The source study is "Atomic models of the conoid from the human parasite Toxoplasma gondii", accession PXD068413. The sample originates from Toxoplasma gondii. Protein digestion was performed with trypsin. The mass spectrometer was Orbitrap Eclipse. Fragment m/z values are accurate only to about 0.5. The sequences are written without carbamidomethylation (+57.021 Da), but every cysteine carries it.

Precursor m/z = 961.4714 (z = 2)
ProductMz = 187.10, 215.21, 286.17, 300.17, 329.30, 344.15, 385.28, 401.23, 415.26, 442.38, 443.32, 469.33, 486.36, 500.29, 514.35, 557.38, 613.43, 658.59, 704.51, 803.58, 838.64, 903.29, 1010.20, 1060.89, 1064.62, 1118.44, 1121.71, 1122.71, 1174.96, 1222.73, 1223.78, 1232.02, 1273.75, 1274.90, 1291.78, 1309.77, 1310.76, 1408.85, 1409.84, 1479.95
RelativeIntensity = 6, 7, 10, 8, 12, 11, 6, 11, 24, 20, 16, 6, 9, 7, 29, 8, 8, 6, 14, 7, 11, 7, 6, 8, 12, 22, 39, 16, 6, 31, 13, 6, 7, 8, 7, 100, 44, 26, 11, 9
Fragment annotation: y3 +GPR (329.30), y4 +L (442.38), y5 +D (557.38), y6 +F (704.51), y7 +V (803.58), y9 +TC (1064.62), y10 +G (1121.71), y11 +T (1222.73), y12 +S (1309.77), y13 +V (1408.85), y14 +A (1479.95), b2 +VD (215.21), b4 +LD (443.32), b5 +A (514.35), b6 +V (613.43), y12-H2O (1291.78), a2 (187.10), a3 (300.17), a4 (415.26), a5 (486.36), y10 iso1 (1122.71), y11 iso1 (1223.78), y12 iso1 (1310.76), y13 iso1 (1409.84)
Sequence: VDLDAVSTGTCVFDLGPR (prob. 99%)
Modifications: only the fixed ones; Calculated mass: 1920.9251 Da; Precursor mass error: +1.6 ppm; Protein: Proteophosphoglycan ppg4, related (TGME49_224540, S8F0G0); Position in protein: 3017-3034; Observed mass: 1920.928 Da